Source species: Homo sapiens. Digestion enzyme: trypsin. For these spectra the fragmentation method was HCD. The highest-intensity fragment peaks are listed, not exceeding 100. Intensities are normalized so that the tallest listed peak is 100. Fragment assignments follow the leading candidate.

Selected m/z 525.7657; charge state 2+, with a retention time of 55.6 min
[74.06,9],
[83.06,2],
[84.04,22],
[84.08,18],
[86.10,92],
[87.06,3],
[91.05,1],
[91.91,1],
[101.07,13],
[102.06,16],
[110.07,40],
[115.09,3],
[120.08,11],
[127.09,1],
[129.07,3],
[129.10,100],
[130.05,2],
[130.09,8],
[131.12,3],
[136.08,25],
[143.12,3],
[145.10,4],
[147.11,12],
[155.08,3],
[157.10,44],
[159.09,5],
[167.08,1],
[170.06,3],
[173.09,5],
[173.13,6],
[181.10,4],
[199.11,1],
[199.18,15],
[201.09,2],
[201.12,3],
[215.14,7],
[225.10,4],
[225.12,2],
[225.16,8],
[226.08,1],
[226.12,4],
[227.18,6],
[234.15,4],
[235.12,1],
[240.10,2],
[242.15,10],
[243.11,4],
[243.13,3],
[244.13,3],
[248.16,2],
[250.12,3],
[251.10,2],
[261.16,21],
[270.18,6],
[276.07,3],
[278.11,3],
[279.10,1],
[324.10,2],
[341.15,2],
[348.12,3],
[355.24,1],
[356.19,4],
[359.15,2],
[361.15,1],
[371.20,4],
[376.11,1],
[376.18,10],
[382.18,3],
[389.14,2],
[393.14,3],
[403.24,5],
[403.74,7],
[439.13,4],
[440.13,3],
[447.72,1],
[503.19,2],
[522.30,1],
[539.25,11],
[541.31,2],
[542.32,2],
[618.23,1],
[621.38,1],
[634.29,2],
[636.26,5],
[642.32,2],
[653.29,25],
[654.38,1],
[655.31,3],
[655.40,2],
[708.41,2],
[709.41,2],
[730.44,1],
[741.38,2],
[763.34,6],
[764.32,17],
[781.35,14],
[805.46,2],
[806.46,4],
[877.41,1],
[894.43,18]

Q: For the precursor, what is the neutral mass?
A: Applying (m/z − 1.00728) × 2 yields 1049.517 Da.

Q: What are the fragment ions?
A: y1 +K 147.11, y2 +N 261.16, y3 +D 376.18, y4 +Y 539.25, y5 +N 653.29, y6 +Q 781.35, y7 +L 894.43, y7++ 447.72, b1 +[Carbamyl]-I 157.10, b2 +L 270.18, y1-NH3 130.09, y2-NH3 244.13, y3-NH3 359.15, y5-NH3 636.26, y6-H2O 763.34, y6-NH3 764.32, y6-H2O++ 382.18, y7-NH3 877.41, a1 129.10, int LQ 242.15, int QN 243.11, int NY-CO 250.12, int YD-CO 251.10, int NY 278.11, int YD 279.10, int LQN 356.19, int NYD 393.14, immonium Q-NH3 84.04, immonium K-NH3 84.08, immonium L/I 86.10, immonium N 87.06, immonium Q 101.07, immonium Y 136.08

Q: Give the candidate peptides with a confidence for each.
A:
- [Carbamyl]-ILQNYDNK, 99%

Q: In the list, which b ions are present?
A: b1 and b2.

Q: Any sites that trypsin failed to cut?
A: Zero missed sites.